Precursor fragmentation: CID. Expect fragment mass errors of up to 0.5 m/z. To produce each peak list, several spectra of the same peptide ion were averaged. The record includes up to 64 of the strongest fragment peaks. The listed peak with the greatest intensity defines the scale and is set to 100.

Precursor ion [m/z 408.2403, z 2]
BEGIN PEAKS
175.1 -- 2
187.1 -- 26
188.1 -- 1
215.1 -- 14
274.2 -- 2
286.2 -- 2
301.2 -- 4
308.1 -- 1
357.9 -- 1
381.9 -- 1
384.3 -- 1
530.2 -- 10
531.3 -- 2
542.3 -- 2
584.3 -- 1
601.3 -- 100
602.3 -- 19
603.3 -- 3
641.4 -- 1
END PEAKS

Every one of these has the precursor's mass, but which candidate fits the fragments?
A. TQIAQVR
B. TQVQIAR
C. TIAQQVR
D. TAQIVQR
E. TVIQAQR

Answer C: TIAQQVR. Matched b and y ions by option: 5 for A, 3 for B, 10 for C, 4 for D and 4 for E.

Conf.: 0.99
Annotated peaks:
175.1	y1
274.2	y2
530.2	y4
601.3	y5
301.2	y5^2
215.1	b2
286.2	b3
542.3	b5
641.4	b6
187.1	a2
531.3	y4+i
602.3	y5+i